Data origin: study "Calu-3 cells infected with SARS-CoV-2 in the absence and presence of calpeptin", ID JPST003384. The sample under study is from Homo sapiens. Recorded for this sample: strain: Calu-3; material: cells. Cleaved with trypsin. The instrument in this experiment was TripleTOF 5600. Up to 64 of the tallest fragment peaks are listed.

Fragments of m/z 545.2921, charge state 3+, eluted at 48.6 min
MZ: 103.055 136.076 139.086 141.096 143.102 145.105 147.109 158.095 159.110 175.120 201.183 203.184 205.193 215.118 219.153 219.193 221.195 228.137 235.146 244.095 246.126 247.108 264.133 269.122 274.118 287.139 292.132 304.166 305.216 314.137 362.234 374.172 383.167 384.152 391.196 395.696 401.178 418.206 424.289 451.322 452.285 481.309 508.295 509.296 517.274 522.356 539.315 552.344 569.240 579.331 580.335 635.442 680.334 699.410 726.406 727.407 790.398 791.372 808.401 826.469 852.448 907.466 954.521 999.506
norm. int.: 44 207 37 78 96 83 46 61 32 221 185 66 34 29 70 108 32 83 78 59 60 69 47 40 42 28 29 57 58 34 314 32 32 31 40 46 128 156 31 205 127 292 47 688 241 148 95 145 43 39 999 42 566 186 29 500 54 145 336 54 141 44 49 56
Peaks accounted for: {"175.120": "y1", "304.166": "y2", "418.206": "y3", "517.274": "y4", "680.334": "y5", "808.401": "y6", "907.466": "y7", "362.234": "b1", "509.296": "b2", "580.335": "b3", "727.407": "b4", "826.469": "b5", "954.521": "b6", "158.095": "y1-17", "287.139": "y2-17", "401.178": "y3-17", "790.398": "y6-18", "791.372": "y6-17", "395.696": "y6-18^2+", "481.309": "a2", "552.344": "a3", "699.410": "a4", "244.095": "internal-NE", "264.133": "internal-QY-28", "292.132": "internal-QY", "391.196": "internal-VQY", "136.076": "imm. Y"}
ID: (+304.21)-GFAFVQYVNER, 99%
PTMs: an iTRAQ 8-plex tag on the N-terminus
Mass error: -1.4 ppm
Matched intensity: 69%
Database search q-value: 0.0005
From protein: Heterogeneous nuclear ribonucleoproteins C1/C2 (HNRNPC, P07910)